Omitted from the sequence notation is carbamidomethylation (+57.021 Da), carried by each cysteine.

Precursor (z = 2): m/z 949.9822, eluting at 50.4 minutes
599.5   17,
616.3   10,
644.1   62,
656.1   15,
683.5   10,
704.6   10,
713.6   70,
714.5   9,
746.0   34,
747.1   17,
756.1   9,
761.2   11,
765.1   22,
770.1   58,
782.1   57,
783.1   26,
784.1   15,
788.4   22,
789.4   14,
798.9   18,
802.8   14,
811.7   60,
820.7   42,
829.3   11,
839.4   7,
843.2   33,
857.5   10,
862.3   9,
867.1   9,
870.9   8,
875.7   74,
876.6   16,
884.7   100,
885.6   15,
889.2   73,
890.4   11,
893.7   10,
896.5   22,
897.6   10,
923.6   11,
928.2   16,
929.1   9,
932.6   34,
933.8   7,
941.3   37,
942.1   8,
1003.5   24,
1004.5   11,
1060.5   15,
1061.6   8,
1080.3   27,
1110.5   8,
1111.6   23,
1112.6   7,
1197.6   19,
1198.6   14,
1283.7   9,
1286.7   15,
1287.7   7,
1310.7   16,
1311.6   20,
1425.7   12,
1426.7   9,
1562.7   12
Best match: TRGATETASQGHLDLTQL (confident)
Chemical formula: C78H131N25O30 | Calculated mass: 1897.9494 Da | Mass error: +0.3 ppm | Explained intensity: 39% | Bond coverage: 9 of 17 | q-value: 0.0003 | Species: Homo sapiens | Neutral mass: 1897.950 Da | Specificity: one end was not made by the enzyme | Order taken from the database: T1-E6, T7-A8, S9-Q10, T16-Q17
Peak annotations: 884.7 -> b17++, 713.6 -> b14++, 770.1 -> b15++, 941.3 -> prec-H2O++, 1003.5 -> b10, 1111.6 -> y10, 788.4 -> b8, 896.5 -> y8, 1197.6 -> b12, 599.5 -> b12++ or b6-NH3, 1310.7 -> b13, 1060.5 -> b11, 656.1 -> b13++, 789.4 -> b8 13C, 1198.6 -> b12 13C, 1425.7 -> b14, 1004.5 -> b10 13C, 616.3 -> b6, 857.5 -> b9-H2O, 897.6 -> y8 13C, 1426.7 -> b14 13C, 1283.7 -> y12, 1061.6 -> b11 13C, 1112.6 -> y10 13C, 839.4 -> y7

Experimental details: Biological source: Homo sapiens. Experimental condition: method: Orbitrap Fusion Lumos, chymotrypsin digest, CID. The protease here was chymotrypsin. The spectra were recorded with CID fragmentation. Fragments were measured at unit resolution, so match them within 0.5 m/z.